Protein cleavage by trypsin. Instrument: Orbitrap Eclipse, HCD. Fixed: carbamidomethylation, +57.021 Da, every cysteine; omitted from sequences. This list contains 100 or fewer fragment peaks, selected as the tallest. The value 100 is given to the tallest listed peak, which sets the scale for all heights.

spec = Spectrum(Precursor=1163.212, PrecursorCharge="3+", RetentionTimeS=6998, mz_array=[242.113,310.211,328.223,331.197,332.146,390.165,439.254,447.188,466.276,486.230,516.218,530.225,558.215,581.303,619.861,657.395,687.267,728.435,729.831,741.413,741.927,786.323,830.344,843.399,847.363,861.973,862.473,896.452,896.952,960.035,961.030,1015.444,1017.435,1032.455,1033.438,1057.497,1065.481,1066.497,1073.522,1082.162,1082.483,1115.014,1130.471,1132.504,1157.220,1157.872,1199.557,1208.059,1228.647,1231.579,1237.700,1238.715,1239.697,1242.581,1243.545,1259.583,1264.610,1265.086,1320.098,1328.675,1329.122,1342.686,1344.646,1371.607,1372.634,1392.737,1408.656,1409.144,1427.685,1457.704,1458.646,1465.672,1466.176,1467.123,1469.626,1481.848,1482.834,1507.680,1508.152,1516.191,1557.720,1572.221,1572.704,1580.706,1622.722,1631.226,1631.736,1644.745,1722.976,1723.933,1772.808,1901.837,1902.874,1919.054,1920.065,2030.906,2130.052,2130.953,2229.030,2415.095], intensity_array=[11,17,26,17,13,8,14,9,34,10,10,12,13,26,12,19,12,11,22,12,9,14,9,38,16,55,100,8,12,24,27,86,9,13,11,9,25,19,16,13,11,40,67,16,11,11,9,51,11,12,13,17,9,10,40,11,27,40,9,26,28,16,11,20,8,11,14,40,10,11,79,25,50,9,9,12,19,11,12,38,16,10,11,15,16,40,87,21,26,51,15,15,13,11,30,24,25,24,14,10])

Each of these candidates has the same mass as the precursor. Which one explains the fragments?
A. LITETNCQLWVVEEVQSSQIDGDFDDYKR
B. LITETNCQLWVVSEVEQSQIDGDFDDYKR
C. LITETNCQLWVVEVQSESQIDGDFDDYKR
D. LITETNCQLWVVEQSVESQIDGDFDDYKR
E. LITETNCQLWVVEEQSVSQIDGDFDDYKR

The answer is LITETNCQLWVVEEQSVSQIDGDFDDYKR, option E.

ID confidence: 99%
What each peak is: y3 466.276, y4 581.303, y6 843.399, y8 1015.444, y9 1130.471, y10 1243.545, y11 1371.607, y12 1458.646, y12(2+) 729.831, y13 1557.720, y14 1644.745, y15 1772.808, y16 1901.837, y17 2030.906, y18(2+) 1065.481, y19 2229.030, y19(2+) 1115.014, y20 2415.095, y20(2+) 1208.059, y21(2+) 1264.610, y23(2+) 1408.656, y24(2+) 1465.672, y25(2+) 1516.191, y26(2+) 1580.706, y27(2+) 1631.226, b3 328.223, b9 1073.522, y20-NH3(2+) 1199.557, y22-NH3(2+) 1320.098, y25-NH3(2+) 1507.680, y27-NH3(2+) 1622.722, b3-H2O 310.211, b4-H2O 439.254, b10-NH3 1242.581, precursor-H2O(3+) 1157.220, int TET 332.146, int NCQL 516.218, y24(2+)+i 1466.176, y27(2+)+i 1631.736